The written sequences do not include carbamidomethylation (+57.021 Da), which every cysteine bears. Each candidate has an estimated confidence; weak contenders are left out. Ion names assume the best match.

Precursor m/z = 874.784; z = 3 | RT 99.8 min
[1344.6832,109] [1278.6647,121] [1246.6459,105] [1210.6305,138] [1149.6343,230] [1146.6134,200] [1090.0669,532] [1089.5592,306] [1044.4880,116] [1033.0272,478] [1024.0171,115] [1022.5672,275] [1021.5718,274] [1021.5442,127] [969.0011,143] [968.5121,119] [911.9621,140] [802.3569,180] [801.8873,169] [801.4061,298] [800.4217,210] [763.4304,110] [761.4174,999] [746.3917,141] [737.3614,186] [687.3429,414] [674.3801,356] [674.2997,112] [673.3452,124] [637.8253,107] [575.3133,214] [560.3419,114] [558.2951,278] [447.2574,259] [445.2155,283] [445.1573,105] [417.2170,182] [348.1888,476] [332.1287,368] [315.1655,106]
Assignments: no assignments
First choice: none found

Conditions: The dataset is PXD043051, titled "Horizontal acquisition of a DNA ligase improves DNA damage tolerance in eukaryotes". The material is from Adineta vaga. Recorded for this sample: material: whole animal soluble protein extract. The protease here was trypsin. The mass spectrometer was timsTOF Pro.